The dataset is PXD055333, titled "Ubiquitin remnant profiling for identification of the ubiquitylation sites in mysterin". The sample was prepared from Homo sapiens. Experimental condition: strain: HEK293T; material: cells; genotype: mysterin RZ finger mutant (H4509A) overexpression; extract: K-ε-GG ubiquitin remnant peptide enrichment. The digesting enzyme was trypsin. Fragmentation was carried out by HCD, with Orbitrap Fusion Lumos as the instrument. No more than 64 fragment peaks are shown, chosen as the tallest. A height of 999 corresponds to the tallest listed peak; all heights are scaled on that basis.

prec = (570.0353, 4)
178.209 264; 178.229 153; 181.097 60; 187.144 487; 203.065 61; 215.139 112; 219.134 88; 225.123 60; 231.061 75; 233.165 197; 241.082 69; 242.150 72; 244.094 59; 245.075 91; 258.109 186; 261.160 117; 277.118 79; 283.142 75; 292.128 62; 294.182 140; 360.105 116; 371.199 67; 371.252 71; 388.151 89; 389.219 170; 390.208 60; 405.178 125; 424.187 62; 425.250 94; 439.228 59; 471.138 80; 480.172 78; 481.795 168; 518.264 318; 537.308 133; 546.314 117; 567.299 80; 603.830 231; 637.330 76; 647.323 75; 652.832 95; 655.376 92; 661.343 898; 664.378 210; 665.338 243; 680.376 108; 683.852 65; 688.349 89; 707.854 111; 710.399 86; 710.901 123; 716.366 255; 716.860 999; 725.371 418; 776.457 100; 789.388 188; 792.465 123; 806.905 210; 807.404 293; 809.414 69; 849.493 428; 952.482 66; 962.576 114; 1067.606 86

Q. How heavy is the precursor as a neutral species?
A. 2276.112 Da. Working: subtract the proton mass 1.00728 from the m/z, then multiply by 4.

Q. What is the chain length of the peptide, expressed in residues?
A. A total of 17 residues.

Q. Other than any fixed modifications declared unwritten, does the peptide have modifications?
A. Yes. What should be reported: a diglycine remnant of ubiquitin on K14.

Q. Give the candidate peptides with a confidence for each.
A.
1) FLQEFYQDDELGKK(gg)QFK	95%

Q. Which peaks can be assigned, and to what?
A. 203.07 [DD-CO internal]; 231.06 [DD internal]; 233.17 [a2]; 242.15 [LQ internal]; 244.09 [QD internal]; 245.08 [DE internal]; 258.11 [QE internal]; 261.16 [b2]; 277.12 [EF internal]; 292.13 [YQ internal]; 294.18 [y2]; 360.11 [DDE internal]; 389.22 [b3]; 405.18 [QEF internal]; 425.25 [y6²⁺]; 481.80 [y7²⁺]; 518.26 [b4]; 537.31 [y8-H2O²⁺]; 546.31 [y8²⁺]; 603.83 [y9²⁺]; 647.32 [b5-H2O]; 652.83 [y10-NH3²⁺]; 661.34 [y10²⁺]; 664.38 [y4]; 665.34 [b5]; 716.37 [y11-H2O²⁺]; 716.86 [y11-NH3²⁺]; 725.37 [y11²⁺]; 792.47 [y5]; 806.91 [y12²⁺]; 807.40 [y12²⁺ 13C]; 849.49 [y6]; 962.58 [y7]